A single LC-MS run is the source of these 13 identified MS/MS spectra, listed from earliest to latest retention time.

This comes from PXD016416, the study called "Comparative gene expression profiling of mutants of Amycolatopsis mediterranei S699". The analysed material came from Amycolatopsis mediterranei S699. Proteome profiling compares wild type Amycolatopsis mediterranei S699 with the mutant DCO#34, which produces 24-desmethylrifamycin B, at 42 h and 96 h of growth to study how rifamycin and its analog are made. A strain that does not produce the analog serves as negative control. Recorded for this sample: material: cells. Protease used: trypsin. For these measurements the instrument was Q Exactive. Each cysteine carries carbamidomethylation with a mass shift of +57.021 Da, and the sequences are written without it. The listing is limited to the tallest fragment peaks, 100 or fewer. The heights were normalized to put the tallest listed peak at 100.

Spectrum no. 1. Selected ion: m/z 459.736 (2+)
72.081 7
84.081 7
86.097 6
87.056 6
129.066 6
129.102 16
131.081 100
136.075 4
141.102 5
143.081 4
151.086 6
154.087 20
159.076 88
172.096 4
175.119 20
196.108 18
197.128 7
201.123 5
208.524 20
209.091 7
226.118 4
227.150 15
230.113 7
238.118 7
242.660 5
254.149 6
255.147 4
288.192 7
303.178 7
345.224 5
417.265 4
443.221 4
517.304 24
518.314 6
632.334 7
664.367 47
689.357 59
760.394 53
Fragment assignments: 175.119 is y1, 303.178 is y2, 517.304 is y4, 632.334 is y5, 689.357 is y6, 760.394 is y7, 159.076 is b2, 230.113 is b3, 131.081 is a2, 129.066 is int. AG, 143.081 is int. AA, 86.097 is immonium L/I
Interpretation: SAAGDTLQR - 99%
Elemental formula: C36H63N13O15
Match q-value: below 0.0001

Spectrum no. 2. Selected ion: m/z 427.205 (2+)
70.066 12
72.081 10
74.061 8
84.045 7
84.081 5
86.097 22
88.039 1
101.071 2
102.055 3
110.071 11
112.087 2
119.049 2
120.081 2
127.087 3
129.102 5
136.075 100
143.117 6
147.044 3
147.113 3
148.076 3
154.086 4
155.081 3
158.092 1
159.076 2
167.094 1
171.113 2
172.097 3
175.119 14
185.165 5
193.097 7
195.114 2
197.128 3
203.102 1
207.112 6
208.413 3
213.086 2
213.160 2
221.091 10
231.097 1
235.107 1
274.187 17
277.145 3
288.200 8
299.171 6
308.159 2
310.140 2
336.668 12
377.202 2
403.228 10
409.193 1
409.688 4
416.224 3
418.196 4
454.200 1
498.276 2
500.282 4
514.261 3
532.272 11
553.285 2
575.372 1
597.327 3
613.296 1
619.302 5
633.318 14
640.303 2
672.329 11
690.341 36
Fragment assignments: 175.119 is y1, 274.187 is y2, 403.228 is y3, 532.272 is y4, 633.318 is y5, 690.341 is y6, 221.091 is b2, 158.092 is y1-NH3, 514.261 is y4-H2O, 308.159 is y5-H2O(2+), 672.329 is y6-H2O, 336.668 is y6-H2O(2+), 193.097 is a2, 418.196 is precursor-H2O(2+), 159.076 is int. GT, 203.102 is int. TE-CO, 213.086 is int. TE-H2O, 231.097 is int. TE, 72.081 is immonium V, 74.061 is immonium T, 84.045 is immonium E-H2O, 102.055 is immonium E, 112.087 is immonium R-NH3, 136.075 is immonium Y
Interpretation: YGTEEVR - 99%
Elemental formula: C36H56N10O14
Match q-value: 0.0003

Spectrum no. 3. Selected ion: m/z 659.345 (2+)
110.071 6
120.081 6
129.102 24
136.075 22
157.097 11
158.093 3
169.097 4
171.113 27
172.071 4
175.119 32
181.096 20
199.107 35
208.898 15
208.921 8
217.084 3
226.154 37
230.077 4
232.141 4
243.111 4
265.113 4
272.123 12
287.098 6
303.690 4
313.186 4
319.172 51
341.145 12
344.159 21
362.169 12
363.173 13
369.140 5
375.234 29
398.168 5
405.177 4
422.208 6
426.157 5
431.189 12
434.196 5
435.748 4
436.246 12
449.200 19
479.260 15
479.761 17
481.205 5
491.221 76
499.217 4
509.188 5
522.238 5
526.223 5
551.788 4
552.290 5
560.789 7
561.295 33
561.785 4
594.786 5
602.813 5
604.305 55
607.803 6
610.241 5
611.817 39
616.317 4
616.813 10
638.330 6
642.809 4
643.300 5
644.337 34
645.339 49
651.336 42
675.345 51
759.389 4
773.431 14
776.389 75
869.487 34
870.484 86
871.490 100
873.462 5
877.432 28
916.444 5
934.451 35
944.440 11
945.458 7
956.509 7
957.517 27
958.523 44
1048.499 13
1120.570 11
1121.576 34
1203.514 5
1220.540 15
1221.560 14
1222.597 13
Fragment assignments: 175.119 is y1, 375.234 is y3, 644.337 is y6, 869.487 is y8, 956.509 is y9, 199.107 is b2, 362.169 is b3, 449.200 is b4, 158.093 is y1-NH3, 551.788 is y10-NH3(2+), 181.096 is b2-H2O, 344.159 is b3-H2O, 431.189 is b4-H2O, 171.113 is a2, 136.075 is immonium Y, 552.290 is y10-NH3(2+) M+1
Interpretation: PTYSPKPGDVTR - 99%
Elemental formula: C58H92N16O19
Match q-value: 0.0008
Probable co-eluting peptide: VGDNGTTALGDGSR/2 at m/z 660.31, with 157.097 is b2, 272.123 is b3, 319.172 is y3, 434.196 is y4, 491.221 is y5, 604.305 is y6, 675.345 is y7, 776.389 is y8, 877.432 is y9, 934.451 is y10, 1048.499 is y11, 1220.540 is y13

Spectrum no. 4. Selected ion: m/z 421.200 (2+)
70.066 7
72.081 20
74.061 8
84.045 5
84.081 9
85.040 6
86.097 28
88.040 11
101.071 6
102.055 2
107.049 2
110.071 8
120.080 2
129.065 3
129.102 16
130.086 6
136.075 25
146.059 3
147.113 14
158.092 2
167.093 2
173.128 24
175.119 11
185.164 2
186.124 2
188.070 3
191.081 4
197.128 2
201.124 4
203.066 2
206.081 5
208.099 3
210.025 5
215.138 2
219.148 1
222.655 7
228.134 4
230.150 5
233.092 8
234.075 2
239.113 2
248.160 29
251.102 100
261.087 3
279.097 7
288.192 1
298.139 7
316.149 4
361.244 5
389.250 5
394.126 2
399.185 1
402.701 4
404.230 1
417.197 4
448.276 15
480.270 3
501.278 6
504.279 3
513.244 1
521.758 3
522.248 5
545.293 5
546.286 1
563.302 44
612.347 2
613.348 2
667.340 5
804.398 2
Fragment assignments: 147.113 is y1, 248.160 is y2, 361.244 is y3, 448.276 is y4, 563.302 is y5, 279.097 is b2, 394.126 is b3, 129.102 is y1-H2O, 130.086 is y1-NH3, 230.150 is y2-H2O, 545.293 is y5-H2O, 261.087 is b2-H2O, 88.040 is a1, 251.102 is a2, 197.128 is int. IT-H2O, 203.066 is int. DS, 215.138 is int. IT, 298.139 is int. DSI-H2O, 316.149 is int. DSI, 417.197 is int. DSIT, 74.061 is immonium T, 84.081 is immonium K-NH3, 86.097 is immonium L/I, 136.075 is immonium Y
Interpretation: DYDSITK - 99%
Elemental formula: C36H56N8O15
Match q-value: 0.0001
Probable co-eluting peptide: TVQQHYDLTR/3 at m/z 420.88, with 175.119 is y1, 201.124 is b2, 389.250 is y3, 504.279 is y4, 667.340 is y5, 804.398 is y6

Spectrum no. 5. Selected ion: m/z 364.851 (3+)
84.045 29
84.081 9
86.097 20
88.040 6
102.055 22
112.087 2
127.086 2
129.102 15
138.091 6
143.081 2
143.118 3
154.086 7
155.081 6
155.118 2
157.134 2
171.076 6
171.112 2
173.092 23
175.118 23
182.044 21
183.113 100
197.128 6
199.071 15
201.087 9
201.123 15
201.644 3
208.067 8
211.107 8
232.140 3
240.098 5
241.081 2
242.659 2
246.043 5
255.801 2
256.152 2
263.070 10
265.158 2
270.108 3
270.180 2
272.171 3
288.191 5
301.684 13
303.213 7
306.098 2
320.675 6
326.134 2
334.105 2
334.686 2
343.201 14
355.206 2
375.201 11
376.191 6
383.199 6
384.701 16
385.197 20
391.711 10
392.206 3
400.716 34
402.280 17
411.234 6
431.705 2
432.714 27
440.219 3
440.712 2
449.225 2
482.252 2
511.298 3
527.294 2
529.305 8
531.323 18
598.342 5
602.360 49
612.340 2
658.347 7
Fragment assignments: 175.118 is y1, 303.213 is y2, 402.280 is y3, 201.644 is y3(2+), 531.323 is y4, 602.360 is y5, 301.684 is y5(2+), 375.201 is y6(2+), 432.714 is y7(2+), 482.252 is y8(2+), 343.201 is y6-CH4SO(2+), 400.716 is y7-CH4SO(2+), 211.107 is b2-H2O, 326.134 is b3-H2O, 102.055 is a1, 201.123 is a2, 334.105 is int. DM[Oxidation]A, 84.045 is immonium E-H2O, 84.081 is immonium K-NH3, 88.040 is immonium D, 112.087 is immonium R-NH3
Interpretation: EVDM[Oxidation]AEVKR - 99%
Elemental formula: C44H77N13O17S
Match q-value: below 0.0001

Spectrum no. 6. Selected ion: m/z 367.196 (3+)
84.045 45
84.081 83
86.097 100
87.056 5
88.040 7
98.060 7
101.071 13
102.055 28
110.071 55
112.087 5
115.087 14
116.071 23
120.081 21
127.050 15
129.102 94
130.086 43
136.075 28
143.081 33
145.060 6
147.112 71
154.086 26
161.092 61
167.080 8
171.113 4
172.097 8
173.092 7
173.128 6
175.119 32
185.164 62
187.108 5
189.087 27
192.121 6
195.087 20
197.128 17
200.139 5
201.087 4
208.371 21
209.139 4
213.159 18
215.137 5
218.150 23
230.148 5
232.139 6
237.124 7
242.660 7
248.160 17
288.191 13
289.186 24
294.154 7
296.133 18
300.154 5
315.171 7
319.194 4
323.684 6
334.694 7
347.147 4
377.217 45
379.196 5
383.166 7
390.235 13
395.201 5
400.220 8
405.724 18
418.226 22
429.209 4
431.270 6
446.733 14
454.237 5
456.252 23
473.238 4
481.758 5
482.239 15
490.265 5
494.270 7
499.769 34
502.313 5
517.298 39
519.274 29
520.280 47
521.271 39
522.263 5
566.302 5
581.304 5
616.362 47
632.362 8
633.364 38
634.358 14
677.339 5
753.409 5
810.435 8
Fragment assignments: 147.112 is y1, 218.150 is y2, 289.186 is y3, 418.226 is y4, 517.298 is y5, 616.362 is y6, 377.217 is y7(2+), 810.435 is y8, 405.724 is y8(2+), 456.252 is y9(2+), 499.769 is y10(2+), 189.087 is b2, 129.102 is y1-H2O, 130.086 is y1-NH3, 200.139 is y2-H2O, 400.220 is y4-H2O, 161.092 is a2, 294.154 is int. GHV, 296.133 is int. TGH, 300.154 is int. VEA, 383.166 is int. STGH, 395.201 is int. TGHV, 84.045 is immonium E-H2O, 84.081 is immonium K-NH3, 102.055 is immonium E, 110.071 is immonium H
Interpretation: TSTGHVVEAAK - 99%
Elemental formula: C46H78N14O17
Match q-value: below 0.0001
Probable co-eluting peptide: VLEAATK/2 at m/z 366.22, with 213.159 is b2, 248.160 is y2, 319.194 is y3, 390.235 is y4, 519.274 is y5, 632.362 is y6

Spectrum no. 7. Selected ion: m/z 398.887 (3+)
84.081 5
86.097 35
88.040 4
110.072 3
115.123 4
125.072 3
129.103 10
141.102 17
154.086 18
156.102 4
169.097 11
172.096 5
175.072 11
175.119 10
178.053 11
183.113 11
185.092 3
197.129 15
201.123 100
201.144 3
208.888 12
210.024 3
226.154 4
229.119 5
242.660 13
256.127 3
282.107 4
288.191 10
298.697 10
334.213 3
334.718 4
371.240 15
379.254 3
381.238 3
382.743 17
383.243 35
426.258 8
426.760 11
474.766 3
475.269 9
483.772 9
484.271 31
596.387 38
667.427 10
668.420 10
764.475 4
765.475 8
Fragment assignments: 175.119 is y1, 371.240 is y3, 596.387 is y5, 298.697 is y5(2+), 667.427 is y6, 334.213 is y6(2+), 764.475 is y7, 382.743 is y7(2+), 426.258 is y8(2+), 483.772 is y9(2+), 229.119 is b2, 474.766 is y9-H2O(2+), 88.040 is a1, 201.123 is a2, 141.102 is int. PA-CO, 169.097 is int. PA, 185.092 is int. SP, 197.129 is int. PV, 226.154 is int. PK, 256.127 is int. SPA, 84.081 is immonium K-NH3, 86.097 is immonium L/I
Interpretation: DLDSPAPKPVR - 99%
Elemental formula: C52H87N15O17
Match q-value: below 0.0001

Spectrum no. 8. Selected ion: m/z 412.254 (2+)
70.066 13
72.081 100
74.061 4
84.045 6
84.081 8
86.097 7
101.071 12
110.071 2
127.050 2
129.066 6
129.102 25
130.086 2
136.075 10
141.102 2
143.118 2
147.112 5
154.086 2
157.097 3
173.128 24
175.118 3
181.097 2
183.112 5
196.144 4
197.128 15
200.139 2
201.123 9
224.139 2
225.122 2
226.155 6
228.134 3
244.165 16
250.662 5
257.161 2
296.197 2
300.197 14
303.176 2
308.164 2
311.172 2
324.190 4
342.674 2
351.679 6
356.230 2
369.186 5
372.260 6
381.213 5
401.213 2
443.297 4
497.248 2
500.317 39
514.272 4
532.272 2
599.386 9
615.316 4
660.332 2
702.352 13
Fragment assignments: 147.112 is y1, 244.165 is y2, 372.260 is y3, 443.297 is y4, 500.317 is y5, 250.662 is y5(2+), 599.386 is y6, 300.197 is y6(2+), 225.122 is b2, 324.190 is b3, 381.213 is b4, 129.102 is y1-H2O, 130.086 is y1-NH3, 226.155 is y2-H2O, 84.045 is a1, 197.128 is a2, 296.197 is a3, 129.066 is int. GA, 157.097 is int. VG, 200.139 is int. AK, 228.134 is int. VGA, 257.161 is int. GAK, 356.230 is int. VGAK, 70.066 is immonium P, 72.081 is immonium V, 84.081 is immonium K-NH3, 86.097 is immonium L/I, 101.071 is immonium Q
Interpretation: [Gln->pyro-Glu]-QIVGAKPK - 99%
Elemental formula: C38H66N10O10
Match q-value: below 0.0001

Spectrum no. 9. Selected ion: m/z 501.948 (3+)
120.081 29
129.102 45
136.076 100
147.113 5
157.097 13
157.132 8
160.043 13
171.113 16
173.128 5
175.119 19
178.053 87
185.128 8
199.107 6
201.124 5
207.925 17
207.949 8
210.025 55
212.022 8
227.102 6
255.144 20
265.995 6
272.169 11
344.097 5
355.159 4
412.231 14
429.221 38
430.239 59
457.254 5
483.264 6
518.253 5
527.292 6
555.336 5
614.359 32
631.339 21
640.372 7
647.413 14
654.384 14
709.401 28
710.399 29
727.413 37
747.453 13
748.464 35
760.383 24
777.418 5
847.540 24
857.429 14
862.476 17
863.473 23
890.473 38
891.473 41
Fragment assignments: 175.119 is y1, 272.169 is y2, 430.239 is y4, 614.359 is y6, 777.418 is y7, 527.292 is b5, 640.372 is b6, 727.413 is b7, 890.473 is b8, 255.144 is y2-NH3, 412.231 is y4-H2O, 483.264 is y5-H2O, 709.401 is b7-H2O, 862.476 is a8, 136.076 is immonium Y, 891.473 is b8 M+1
Interpretation: LRGEALSYLAGTPR - 99%
Elemental formula: C66H110N20O20
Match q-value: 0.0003

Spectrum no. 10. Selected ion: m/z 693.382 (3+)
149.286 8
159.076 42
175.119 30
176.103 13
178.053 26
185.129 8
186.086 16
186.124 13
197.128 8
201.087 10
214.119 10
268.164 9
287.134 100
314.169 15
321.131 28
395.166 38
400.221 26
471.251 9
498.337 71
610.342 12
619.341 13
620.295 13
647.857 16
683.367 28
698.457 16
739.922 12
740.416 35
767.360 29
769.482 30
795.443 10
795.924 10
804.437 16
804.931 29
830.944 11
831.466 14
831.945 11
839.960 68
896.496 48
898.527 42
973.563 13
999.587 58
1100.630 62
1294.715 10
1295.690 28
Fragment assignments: 175.119 is y1, 498.337 is y4, 698.457 is y6, 769.482 is y7, 898.527 is y8, 999.587 is y9, 1100.630 is y10, 619.341 is y11(2+), 1294.715 is y12, 647.857 is y12(2+), 683.367 is y13(2+), 739.922 is y14(2+), 804.437 is y15(2+), 839.960 is y16(2+), 896.496 is y17(2+), 159.076 is b2, 287.134 is b3, 400.221 is b4, 471.251 is b5, 610.342 is y11-H2O(2+), 795.443 is y15-H2O(2+), 795.924 is y15-NH3(2+), 830.944 is y16-H2O(2+), 185.129 is int. LA, 186.086 is int. GQ, 201.087 is int. AE, 314.169 is int. LAE
Interpretation: TGQLAELAGHTTEASLPILR - 99%
Elemental formula: C90H152N26O30
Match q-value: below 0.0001

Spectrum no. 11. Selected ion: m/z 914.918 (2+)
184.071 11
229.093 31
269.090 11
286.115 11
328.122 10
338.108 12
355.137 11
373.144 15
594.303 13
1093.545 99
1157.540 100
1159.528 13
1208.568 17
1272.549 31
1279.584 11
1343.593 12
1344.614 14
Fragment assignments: 1157.540 is y10, 1272.549 is y11, 1343.593 is y12, 229.093 is b2, 286.115 is b3, 373.144 is b4, 1093.545 is y10-CH4SO, 1208.568 is y11-CH4SO, 269.090 is b3-NH3, 355.137 is b4-H2O
Interpretation: NNGSLADPGSVAYM[Oxidation]FNR - 90%
Elemental formula: C77H117N23O27S
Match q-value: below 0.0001

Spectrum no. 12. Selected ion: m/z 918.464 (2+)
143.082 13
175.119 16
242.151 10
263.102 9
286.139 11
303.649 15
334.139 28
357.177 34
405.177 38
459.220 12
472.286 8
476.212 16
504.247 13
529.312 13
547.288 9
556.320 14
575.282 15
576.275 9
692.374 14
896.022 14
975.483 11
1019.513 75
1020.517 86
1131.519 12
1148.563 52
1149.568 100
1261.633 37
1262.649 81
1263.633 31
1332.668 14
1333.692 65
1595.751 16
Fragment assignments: 175.119 is y1, 472.286 is y4, 529.312 is y5, 692.374 is y6, 1019.513 is y9, 1148.563 is y10, 1261.633 is y11, 1332.668 is y12, 143.082 is b2, 242.151 is b3, 357.177 is b4, 504.247 is b5, 575.282 is b6, 1131.519 is y10-NH3, 547.288 is a6, 286.139 is int. AVD, 334.139 is int. DFA, 405.177 is int. YGPS, 1020.517 is y9 M+1
Interpretation: AAVDFALETPEYGPSLR - 99%
Elemental formula: C83H126N20O27
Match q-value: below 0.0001

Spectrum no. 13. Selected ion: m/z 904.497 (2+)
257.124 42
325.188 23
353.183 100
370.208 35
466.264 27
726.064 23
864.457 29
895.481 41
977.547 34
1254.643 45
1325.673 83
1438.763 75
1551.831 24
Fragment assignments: 864.457 is y7, 977.547 is y8, 1254.643 is y10, 1325.673 is y11, 1438.763 is y12, 1551.831 is y13, 257.124 is b2, 370.208 is b3, 353.183 is b3-NH3, 466.264 is b4-NH3, 895.481 is precursor-H2O(2+)
Interpretation: QQILANYLNIVEFSR - 90%
Elemental formula: C82H130N22O24
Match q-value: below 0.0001